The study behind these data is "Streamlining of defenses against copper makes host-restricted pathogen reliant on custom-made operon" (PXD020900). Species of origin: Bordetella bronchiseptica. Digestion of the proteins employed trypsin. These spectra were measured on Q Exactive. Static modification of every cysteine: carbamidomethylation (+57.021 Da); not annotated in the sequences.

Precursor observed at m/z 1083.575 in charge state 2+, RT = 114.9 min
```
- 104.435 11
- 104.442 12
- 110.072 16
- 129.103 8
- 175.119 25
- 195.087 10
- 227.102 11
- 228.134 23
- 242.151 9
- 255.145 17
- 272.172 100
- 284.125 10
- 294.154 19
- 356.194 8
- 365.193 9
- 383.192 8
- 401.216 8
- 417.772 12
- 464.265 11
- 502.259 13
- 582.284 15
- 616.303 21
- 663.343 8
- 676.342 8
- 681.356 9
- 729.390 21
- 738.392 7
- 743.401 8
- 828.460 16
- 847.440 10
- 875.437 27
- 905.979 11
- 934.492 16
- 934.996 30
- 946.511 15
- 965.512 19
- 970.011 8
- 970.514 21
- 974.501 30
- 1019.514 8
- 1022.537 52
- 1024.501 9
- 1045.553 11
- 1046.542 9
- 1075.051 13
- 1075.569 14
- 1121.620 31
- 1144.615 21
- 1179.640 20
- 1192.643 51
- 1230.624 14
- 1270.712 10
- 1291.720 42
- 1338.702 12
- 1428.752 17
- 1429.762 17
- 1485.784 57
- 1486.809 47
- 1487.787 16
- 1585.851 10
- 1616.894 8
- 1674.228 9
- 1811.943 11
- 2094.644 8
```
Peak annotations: {"y1 +R": 175.119, "y2 +P": 272.172, "y3 +E": 401.216, "y4 +T": 502.259, "y5 +N": 616.303, "y6 +I": 729.390, "y7 +V": 828.460, "y8 +H": 965.512, "y9 +G": 1022.537, "y10 +V": 1121.620, "y11 +A": 1192.643, "y12 +V": 1291.720, "y13 +H": 1428.752, "y14 +G": 1485.784, "y14++": 743.401, "y17++ +PEV": 905.979, "y18++ +G": 934.492, "y19++ +A": 970.011, "b3 +AGV": 228.134, "b5 +AG": 356.194, "b7 +PE": 582.284, "b8 +V": 681.356, "b9 +G": 738.392, "b10 +H": 875.437, "b11 +V": 974.501, "b12 +A": 1045.553, "b13 +V": 1144.615, "b15 +GH": 1338.702, "y2-NH3": 255.145, "b8-H2O": 663.343, "a10": 847.440, "a11": 946.511, "prec-NH3++": 1075.051, "internal GH": 195.087, "internal PE": 227.102, "internal GPE": 284.125, "internal VGH": 294.154, "internal GHVA": 365.193, "internal GPEV": 383.192, "internal HVIN": 464.265, "imm H": 110.072, "y18++ isotope": 934.996, "y13 isotope": 1429.762}
Proposed peptides: {"AGVAGPEVGHVAVGHVINTEPR": "99%"}
PTMs: none; Calculated mass: 2165.1341 Da; Bonds covered: 18 of 21; Protein's organism: Bordetella bronchiseptica; Measured neutral mass: 2165.135 Da; Residues the ladder does not order: A1-V3, P6-E7